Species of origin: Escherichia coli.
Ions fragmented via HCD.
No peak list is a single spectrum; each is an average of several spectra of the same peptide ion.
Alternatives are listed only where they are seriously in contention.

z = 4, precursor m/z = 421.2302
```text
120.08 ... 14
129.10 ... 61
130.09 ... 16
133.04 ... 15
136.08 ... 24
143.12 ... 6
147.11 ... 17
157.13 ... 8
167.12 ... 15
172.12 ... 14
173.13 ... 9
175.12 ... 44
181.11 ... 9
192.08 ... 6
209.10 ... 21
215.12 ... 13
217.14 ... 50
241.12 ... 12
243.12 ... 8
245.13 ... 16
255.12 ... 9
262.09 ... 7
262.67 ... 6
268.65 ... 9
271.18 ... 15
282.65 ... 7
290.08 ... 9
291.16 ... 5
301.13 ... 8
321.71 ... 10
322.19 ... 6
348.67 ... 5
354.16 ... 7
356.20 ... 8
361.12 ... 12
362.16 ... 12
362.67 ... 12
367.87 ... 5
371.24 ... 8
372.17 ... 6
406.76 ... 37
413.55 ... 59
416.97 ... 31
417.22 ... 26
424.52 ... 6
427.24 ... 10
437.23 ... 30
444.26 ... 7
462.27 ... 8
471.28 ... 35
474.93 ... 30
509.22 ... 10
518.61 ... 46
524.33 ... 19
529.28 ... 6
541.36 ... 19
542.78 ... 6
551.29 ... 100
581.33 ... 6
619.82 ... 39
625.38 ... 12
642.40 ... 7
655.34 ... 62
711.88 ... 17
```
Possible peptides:
* KMLAHC[+57.0215]EAVTPIRR, 0.99
PTMs: carbamidomethylation on C6
Formula: C71H124N24O19S2
Monoisotopic mass: 1680.8916 Da
Matched intensity: 67%
Backbone bonds with an ion: 11 of 13
From protein: Enoyl-[acyl-carrier-protein] reductase [NADH] FabI (fabI, P0AEK4)
Protein positions: 205-218
Species: Escherichia coli
Stretches of unproven order: P11-R13
Annotated peaks: 133.04 is imm C(cam), 175.12 is y1, 181.11 is internal-AH-CO, 209.10 is internal-AH, 217.14 is internal-ML-CO, 243.12 is b2-NH3, 245.13 is internal-ML, 262.09 is internal-C[+57.0215]E-CO, 262.67 is y4-NH3 2+, 271.18 is y4 2+, 282.65 is b5-NH3 2+, 290.08 is internal-C[+57.0215]E, 291.16 is b5 2+, 321.71 is y5 2+, 322.19 is internal-LAH, 356.20 is b3-NH3, 361.12 is internal-C[+57.0215]EA, 362.67 is b6-NH3 2+, 367.87 is y9 3+, 371.24 is y6 2+, 406.76 is y7 2+, 416.97 is prec-NH3 4+, 417.22 is prec-NH3 4+ iso1, 427.24 is b4-NH3, 437.23 is y11 3+, 444.26 is b4, 462.27 is y8-H2O 2+, 471.28 is y8 2+, 474.93 is y12 3+, 518.61 is y13 3+, 524.33 is y4-NH3, 541.36 is y4, 542.78 is y9-NH3 2+, 551.29 is y9 2+, 581.33 is b5, 625.38 is y5-NH3, 642.40 is y5, 655.34 is y11 2+, 711.88 is y12 2+